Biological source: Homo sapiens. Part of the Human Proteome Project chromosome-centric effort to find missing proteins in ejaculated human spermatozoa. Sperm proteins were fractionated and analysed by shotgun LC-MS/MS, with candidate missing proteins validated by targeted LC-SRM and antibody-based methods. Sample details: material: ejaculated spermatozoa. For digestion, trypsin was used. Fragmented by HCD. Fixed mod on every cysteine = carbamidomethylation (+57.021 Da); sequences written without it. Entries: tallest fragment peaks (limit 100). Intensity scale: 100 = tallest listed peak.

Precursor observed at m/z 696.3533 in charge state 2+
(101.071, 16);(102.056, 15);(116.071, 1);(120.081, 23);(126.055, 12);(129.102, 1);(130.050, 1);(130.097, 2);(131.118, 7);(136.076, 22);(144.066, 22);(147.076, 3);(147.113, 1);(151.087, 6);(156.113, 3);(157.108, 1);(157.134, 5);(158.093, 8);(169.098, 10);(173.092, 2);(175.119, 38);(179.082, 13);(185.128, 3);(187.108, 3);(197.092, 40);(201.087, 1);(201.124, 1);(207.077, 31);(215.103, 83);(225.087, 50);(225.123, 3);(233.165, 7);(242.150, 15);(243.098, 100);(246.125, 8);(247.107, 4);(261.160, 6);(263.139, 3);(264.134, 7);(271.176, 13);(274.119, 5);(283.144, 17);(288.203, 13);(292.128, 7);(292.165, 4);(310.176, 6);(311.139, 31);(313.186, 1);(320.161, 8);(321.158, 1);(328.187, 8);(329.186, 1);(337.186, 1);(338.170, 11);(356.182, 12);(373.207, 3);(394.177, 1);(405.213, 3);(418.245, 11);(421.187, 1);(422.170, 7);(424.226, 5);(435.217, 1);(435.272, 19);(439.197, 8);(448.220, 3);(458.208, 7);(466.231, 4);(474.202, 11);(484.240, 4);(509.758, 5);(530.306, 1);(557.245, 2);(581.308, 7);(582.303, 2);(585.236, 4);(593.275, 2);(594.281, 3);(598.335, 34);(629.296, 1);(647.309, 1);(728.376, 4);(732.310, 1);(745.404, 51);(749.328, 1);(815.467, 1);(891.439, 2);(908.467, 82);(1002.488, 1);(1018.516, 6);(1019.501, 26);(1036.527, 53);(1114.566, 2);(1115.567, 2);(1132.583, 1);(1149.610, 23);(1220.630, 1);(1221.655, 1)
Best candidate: (+42.01)-EALQYFYFLR
How sure: 0.99
Other possibilities: n/a
Mods: acetylation on the N-terminus
Theoretical neutral mass: 1390.6921 Da
Mass error: -0.1 ppm
Share of listed intensity explained: 80%
Protein match: Nuclear pore complex protein Nup93 (NUP93, Q8N1F7)
Protein's organism: Homo sapiens
Neutral mass: 1390.692 Da
Order not shown by the fragments: E1-A2
Identified fragments:
y1 +R 175.119
y2 +L 288.203
y3 +F 435.272
y4 +Y 598.335
y5 +F 745.404
y5^2+ 373.207
y6 +Y 908.467
y7 +Q 1036.527
y8 +L 1149.610
b2 +(+42.01)-EA 243.098
b3 +L 356.182
b4 +Q 484.240
b5 +Y 647.309
y1-18 157.108
y1-17 158.093
y2-17 271.176
y3-17 418.245
y4-17 581.308
y5-17 728.376
y6-17 891.439
y7-17 1019.501
y8-17 1132.583
b2-18 225.087
b3-18 338.170
b4-18 466.231
b5-18 629.296
a1 144.066
a2 215.103
a3 328.187
int(AL-28) 157.134
int(AL) 185.128
int(FL-28) 233.165
int(LQ) 242.150
int(FL) 261.160
int(QY-28) 264.134
int(YF-28) 283.144
int(QY) 292.128
int(YF) 311.139
int(ALQ) 313.186
int(LQY) 405.213
int(YFL) 424.226
int(QYF) 439.197
int(FYF) 458.208
int(YFY) 474.202
immonium Q 101.071
immonium E 102.056
immonium F 120.081
immonium Y 136.076